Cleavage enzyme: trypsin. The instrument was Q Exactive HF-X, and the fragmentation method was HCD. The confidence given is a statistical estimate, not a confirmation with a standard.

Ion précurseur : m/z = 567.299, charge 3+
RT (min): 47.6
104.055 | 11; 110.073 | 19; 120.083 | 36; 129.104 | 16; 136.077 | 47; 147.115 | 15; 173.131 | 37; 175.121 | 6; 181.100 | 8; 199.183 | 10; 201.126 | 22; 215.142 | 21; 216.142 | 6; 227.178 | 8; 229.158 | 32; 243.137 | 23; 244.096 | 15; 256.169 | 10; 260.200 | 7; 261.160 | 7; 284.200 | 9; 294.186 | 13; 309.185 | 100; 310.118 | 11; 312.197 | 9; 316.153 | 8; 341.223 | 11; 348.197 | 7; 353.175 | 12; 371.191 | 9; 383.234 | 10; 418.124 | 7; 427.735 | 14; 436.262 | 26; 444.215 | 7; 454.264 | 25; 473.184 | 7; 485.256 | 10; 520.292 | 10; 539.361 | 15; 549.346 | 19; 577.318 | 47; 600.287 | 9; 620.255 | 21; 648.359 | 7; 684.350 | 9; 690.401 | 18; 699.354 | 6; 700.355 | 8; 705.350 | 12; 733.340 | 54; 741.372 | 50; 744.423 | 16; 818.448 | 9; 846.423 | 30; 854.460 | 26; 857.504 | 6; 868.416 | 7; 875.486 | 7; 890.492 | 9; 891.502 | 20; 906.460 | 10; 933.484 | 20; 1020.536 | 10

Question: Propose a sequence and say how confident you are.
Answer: {"N(deam)GHYFLILGAQHSNK": "98%"}

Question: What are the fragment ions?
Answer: {"y(1)": 147.115, "y(2)": 261.160, "y(3)": 348.197, "y(4)": 485.256, "y(6)": 684.350, "y(7)": 741.372, "y(7)++": 371.191, "y(8)": 854.460, "y(8)++": 427.735, "b(3)": 310.118, "b(4)": 473.184, "b(5)": 620.255, "b(6)": 733.340, "b(7)": 846.423, "y(1)-H2O": 129.104, "a(6)": 705.350, "ILG internal": 284.200, "Imm-H": 110.073, "Imm-F": 120.083, "Imm-Y": 136.077}

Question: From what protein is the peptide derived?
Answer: Sucrose-6-phosphate hydrolase (KII88_00985, A0AB35FXG6, Leuconostoc gelidum), residues 153 to 167; it is shared, with other genes numbering 3.

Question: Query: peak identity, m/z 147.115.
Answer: The peak at m/z 147.115 belongs to y(1), i.e. the last residue (K), charge 1+.

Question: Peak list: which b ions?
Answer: b3, b4, b5, b6 and b7.

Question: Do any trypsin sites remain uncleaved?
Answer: There are none.